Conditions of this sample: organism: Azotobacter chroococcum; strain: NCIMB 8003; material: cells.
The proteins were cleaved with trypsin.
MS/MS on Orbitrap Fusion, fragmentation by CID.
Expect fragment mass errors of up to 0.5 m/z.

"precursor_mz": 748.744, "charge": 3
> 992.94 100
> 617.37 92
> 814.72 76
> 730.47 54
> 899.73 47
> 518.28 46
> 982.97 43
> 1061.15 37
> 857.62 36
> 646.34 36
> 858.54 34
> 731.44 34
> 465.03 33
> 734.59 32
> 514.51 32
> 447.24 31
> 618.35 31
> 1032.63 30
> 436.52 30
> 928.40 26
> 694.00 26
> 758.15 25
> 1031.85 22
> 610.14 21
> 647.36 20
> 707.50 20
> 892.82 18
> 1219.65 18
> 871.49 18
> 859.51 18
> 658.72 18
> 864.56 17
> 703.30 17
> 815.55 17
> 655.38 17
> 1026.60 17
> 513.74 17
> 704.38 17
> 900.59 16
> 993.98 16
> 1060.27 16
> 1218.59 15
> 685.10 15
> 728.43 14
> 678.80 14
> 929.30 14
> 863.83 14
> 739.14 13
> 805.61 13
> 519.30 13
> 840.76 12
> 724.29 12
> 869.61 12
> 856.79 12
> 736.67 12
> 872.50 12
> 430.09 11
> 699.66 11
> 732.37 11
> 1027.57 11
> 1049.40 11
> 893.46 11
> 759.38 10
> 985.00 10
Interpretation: FITVANIESKDPAQIVAGNEK, secure, 99%
Chemical formula: C99H162N26O33; Bonds covered: 12 of 20; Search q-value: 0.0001
Ion assignments: 447.24 (y4), 518.28 (y5 +A), 617.37 (y6 +V), 730.47 (y7 +I), 858.54 (y8 +Q), 1026.60 (y10 +PA), 513.74 (y10^2), 678.80 (y13^2 +SKD), 892.82 (y17^2), 992.94 (y19^2 +TV), 646.34 (b6), 1218.59 (b11), 610.14 (b11^2), 658.72 (b12^2 +P), 694.00 (b13^2 +A), 758.15 (b14^2 +Q), 814.72 (b15^2 +I), 899.73 (b17^2 +VA), 985.00 (b19^2 +GN), 871.49 (b8-17), 805.61 (b15-18^2), 1049.40 (y20^2 or b20^2), 519.30 (y5 isotope), 618.35 (y6 isotope), 647.36 (b6 isotope), 859.51 (y8 isotope), 872.50 (b8-17 isotope), 1027.57 (y10 isotope)